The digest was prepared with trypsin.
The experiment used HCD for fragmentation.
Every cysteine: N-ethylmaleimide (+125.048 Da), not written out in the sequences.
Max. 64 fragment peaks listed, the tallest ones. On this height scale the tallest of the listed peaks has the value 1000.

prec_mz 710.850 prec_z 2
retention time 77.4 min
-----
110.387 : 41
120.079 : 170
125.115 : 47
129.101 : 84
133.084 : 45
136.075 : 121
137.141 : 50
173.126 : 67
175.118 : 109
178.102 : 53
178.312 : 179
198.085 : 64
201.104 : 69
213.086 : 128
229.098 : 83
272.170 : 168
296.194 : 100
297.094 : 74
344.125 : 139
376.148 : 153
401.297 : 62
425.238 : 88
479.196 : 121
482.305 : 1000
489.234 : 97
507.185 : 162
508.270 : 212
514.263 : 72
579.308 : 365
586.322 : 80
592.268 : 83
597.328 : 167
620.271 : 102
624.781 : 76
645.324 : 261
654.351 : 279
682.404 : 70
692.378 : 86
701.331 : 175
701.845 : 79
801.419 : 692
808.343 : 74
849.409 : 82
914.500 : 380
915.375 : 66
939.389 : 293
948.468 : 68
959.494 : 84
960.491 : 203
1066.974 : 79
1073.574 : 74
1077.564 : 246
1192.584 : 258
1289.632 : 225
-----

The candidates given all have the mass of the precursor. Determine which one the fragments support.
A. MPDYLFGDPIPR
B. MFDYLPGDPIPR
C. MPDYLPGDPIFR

Choice A, MPDYLFGDPIPR.

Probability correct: 99%
Peak identities: y1 at 175.118, y2 at 272.170, y4 at 482.305, y5 at 597.328, y6 at 654.351, y7 at 801.419, y8 at 914.500, y9 at 1077.564, y10 at 1192.584, y11 at 1289.632, y11++ at 645.324, b2 at 229.098, b3 at 344.125, b4 at 507.185, b5 at 620.271, b8 at 939.389, a2 at 201.104, a4 at 479.196, prec-H2O++ at 701.845, internal PD at 213.086, internal PDY at 376.148, internal PDYL at 489.234, immonium F at 120.079, immonium Y at 136.075